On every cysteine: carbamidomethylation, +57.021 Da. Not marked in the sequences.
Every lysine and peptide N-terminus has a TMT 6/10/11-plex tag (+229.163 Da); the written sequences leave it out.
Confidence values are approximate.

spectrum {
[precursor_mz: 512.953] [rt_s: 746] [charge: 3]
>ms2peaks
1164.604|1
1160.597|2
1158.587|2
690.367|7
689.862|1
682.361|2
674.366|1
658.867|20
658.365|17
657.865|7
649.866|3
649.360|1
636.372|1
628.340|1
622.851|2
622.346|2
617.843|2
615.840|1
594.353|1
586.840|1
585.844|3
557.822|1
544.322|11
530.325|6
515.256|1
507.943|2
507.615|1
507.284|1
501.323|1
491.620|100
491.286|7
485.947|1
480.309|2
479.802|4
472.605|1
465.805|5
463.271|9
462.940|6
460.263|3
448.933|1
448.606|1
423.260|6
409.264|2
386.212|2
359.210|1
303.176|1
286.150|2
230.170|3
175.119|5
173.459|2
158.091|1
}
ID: EKEIEM(ox)QR 0.90
Mods: oxidation on M6 | Molecular formula: C59[13C]8H115N15[15N]2O21S | Monoisotopic mass: 1535.8383 Da | Bonds covered: 6 of 7 | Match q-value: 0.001 | Measured neutral mass: 1535.837 Da | Order taken from the database: K2-E3
Ions assigned: 175.12 y1, 303.18 y2, 359.21 b1, 423.26 b3++, 479.80 b4++, 544.32 b5++, 617.84 b6++, 158.09 y1-NH3, 286.15 y2-NH3, 386.21 y3-CH4SO, 515.26 y4-CH4SO, 628.34 y5-CH4SO, 491.62 precursor-CH4SO+++, 507.28 precursor-NH3+++, 230.17 whole tag, 507.62 precursor-NH3+++ isotope

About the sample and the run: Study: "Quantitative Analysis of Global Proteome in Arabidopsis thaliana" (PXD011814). Sample: Arabidopsis thaliana. Liquid nitrogen grinding, urea lysis, TCA precipitation, trypsin digestion, TMT 6-plex labelling, high pH RP-HPLC into 18 fractions, nanoLC-MS/MS on Q Exactive with EASY-nLC 1000. Experimental condition: material: seedling. The digesting enzyme was trypsin. Setup: Q Exactive, HCD.